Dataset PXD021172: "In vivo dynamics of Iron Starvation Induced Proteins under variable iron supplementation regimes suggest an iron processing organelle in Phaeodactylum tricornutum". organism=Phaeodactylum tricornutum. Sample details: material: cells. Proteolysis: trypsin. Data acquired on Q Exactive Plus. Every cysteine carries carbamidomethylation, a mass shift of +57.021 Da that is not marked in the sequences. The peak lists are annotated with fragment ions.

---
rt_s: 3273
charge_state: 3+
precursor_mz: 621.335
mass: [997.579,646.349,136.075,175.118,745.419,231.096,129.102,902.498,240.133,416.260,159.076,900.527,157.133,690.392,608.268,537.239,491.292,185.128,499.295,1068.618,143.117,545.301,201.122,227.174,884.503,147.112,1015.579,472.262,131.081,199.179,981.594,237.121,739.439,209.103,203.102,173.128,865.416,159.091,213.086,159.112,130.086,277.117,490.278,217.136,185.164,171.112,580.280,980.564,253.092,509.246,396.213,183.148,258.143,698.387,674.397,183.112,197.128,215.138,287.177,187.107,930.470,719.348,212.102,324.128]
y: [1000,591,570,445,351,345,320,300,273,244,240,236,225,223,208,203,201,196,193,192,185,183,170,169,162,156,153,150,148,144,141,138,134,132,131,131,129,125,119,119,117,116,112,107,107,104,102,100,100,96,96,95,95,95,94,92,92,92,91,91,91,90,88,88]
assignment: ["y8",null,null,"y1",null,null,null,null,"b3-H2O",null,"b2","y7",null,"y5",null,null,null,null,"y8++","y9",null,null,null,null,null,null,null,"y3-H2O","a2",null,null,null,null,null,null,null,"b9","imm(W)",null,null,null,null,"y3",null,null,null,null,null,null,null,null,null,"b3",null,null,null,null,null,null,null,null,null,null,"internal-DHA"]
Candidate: ASVANVDHAPPLSIW(ox)LR, more likely than not
Neutral mass: 1860.983 Da